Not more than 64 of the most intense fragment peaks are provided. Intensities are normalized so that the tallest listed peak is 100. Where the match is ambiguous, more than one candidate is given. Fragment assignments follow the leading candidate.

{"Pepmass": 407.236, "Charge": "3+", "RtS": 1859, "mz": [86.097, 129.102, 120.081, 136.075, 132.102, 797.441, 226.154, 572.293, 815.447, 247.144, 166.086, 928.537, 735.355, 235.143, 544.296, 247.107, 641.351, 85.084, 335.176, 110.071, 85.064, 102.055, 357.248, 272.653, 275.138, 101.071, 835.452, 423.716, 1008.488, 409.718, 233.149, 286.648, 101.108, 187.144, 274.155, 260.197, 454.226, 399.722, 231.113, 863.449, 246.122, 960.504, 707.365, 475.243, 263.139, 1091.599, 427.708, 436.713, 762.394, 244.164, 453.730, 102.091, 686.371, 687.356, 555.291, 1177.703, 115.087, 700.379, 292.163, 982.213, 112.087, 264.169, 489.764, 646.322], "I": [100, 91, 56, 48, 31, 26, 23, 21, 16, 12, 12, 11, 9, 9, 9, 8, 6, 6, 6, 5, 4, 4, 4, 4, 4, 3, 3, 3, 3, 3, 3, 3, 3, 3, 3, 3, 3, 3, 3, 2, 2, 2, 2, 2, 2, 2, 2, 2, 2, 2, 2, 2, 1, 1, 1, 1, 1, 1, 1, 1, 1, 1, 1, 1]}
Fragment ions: 86.10 (immonium L/I), 120.08 (immonium F), 136.08 (immonium Y), 132.10 (y1+), 226.15 (int(PK)), 572.29 (int(PNRGF)), 928.54 (y8+), 641.35 (b5-H2O+), 357.25 (y3+), 275.14 (b2-NH3+), 835.45 (a7+), 423.72 (b7-NH3++), 101.11 (a1+), 274.16 (b2-H2O+), 260.20 (y2+), 863.45 (b7+), 960.50 (b8+), 475.24 (int(NRGF)), 1091.60 (y9+), 292.16 (b2+), 112.09 (immonium R-NH3), 264.17 (a2+)
Matches: {"KYPNRGFPKI": "near certain, 98%"}
Calculated monoisotopic mass: 1218.6873 Da | Matched intensity: 54% | Backbone bonds with an ion: 5 of 9 | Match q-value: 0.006 | Source protein: Methionine synthase (MTR, Q99707) | Location: 987-996 | Observed mass: 1218.686 Da | Order not shown by the fragments: P3-F7

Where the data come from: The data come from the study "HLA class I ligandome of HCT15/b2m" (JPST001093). Derived from Homo sapiens. Digestion enzyme: none used. Instrument = Q Exactive.